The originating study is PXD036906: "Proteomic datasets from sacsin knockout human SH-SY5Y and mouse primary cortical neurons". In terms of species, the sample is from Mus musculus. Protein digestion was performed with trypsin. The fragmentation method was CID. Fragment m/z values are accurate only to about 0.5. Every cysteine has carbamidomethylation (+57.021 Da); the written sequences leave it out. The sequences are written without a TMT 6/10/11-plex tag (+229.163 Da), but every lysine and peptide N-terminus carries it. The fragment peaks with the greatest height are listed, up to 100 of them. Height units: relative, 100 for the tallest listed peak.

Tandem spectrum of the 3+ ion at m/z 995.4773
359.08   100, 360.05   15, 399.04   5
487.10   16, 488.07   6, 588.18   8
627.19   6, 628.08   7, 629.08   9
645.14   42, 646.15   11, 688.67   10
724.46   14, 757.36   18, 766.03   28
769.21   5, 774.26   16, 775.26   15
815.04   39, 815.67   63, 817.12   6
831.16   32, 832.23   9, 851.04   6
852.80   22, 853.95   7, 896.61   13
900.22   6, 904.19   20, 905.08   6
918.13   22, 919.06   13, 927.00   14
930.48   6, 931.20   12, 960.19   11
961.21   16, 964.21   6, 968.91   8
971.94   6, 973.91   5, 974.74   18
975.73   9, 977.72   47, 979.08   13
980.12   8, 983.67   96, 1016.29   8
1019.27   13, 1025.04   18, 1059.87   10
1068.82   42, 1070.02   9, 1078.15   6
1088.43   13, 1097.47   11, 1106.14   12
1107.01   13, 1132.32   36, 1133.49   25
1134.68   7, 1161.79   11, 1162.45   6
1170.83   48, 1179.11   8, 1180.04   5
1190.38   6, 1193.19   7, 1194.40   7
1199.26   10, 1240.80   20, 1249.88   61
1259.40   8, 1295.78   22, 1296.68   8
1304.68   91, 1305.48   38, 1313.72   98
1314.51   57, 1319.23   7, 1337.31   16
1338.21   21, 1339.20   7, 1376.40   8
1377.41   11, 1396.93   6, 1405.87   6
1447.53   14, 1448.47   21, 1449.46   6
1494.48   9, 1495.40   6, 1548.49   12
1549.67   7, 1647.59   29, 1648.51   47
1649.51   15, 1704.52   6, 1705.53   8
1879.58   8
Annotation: 359.08 y3 | 487.10 y4 | 588.18 y5 | 645.14 y6 | 774.26 y7 | 831.16 y8 | 918.13 y9 | 1019.27 y10 | 1337.31 y14 | 769.21 y16²⁺ | 927.00 y19²⁺ | 629.08 b4 | 904.19 b6 | 961.21 b7 | 1132.32 b9 | 1376.40 b11 | 688.67 b11²⁺ | 1447.53 b12 | 1548.49 b13 | 1647.59 b14 | 1704.52 b15 | 852.80 b15²⁺ | 896.61 b16²⁺ | 1170.83 b22²⁺ | 1199.26 b23²⁺ | 1249.88 b24²⁺ | 1313.72 b25²⁺ | 627.19 y6-H2O | 628.08 y6-NH3 | 900.22 y9-H2O | 1025.04 b19-H2O²⁺ | 1304.68 b25-H2O²⁺ | 983.67 y20²⁺ or b18²⁺ | 360.05 y3 13C | 488.07 y4 13C | 646.15 y6 13C | 832.23 y8 13C | 905.08 b6 13C | 919.06 y9 13C | 1133.49 b9 13C | 1549.67 b13 13C | 1705.53 b15 13C
Best candidate: AAQEQFGGNPFATVGSSSTSGEGTQPSR (confident)
Modified residues: only the fixed ones
Chemical formula: C122[13C]4H195N36[15N]O47
Explained intensity: 54%
Bonds covered: 18 of 27
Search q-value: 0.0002
Protein match: Ubiquilin-2 (Ubqln2, Q9QZM0)
Precursor neutral mass: 2983.410 Da
Peptide ends: one end was not made by the enzyme